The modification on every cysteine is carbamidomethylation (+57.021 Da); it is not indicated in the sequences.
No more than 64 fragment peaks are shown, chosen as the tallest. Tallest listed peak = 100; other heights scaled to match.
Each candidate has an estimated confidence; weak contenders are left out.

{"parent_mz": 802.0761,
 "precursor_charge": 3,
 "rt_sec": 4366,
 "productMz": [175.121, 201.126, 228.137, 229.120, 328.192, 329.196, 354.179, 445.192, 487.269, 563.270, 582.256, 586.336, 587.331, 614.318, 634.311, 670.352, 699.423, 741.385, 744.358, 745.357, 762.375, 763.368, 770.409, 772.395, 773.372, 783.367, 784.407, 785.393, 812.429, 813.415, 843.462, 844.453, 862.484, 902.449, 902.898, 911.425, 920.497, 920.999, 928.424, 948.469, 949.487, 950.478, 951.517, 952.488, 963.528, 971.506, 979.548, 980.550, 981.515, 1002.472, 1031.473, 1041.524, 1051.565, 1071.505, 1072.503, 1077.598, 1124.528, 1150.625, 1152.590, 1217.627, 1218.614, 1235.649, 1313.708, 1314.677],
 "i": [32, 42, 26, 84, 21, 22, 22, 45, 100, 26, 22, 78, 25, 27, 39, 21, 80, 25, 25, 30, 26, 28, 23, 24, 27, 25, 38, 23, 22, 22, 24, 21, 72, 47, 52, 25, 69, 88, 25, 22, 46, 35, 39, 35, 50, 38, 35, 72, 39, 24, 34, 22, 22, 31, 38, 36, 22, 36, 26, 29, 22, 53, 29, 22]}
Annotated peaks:
y1 +R: 175.121
y3 +GP: 329.196
y5 +GT: 487.269
y6 +V: 586.336
y7 +L: 699.423
y8 +Y: 862.484
y9 +T: 963.528
y10 +N: 1077.598
y12 +GT: 1235.649
b4: 445.192
b9: 928.424
y12-H2O: 1217.627
y12-NH3: 1218.614
y19-H2O++: 971.506
Best hit: LGCNPGPMTLQGTNTYLVGTGPR 90%
Modified residues: only the fixed ones
Mass error: +16.2 ppm
Cleavages seen: 11 of 22
Source protein: Endoribonuclease LACTB2 (LACTB2, Q53H82)
Position in protein: 19-41
Protein's organism: Homo sapiens
Precursor neutral mass: 2403.206 Da
Specificity: one end was not made by the enzyme
Order taken from the database: L1-N4, P5-T9, L10-Q11, G12-T13, G19-T20, G21-P22

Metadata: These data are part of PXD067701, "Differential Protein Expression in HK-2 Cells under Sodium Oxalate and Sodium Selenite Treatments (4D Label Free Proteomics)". Source organism: Homo sapiens. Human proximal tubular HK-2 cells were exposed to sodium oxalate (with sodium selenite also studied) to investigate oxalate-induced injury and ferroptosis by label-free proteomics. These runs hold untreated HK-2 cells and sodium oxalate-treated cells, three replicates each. Experimental condition: strain: HK-2; material: cells. Protein cleavage by trypsin. Instrument used: Q Exactive. Fragmentation used: HCD.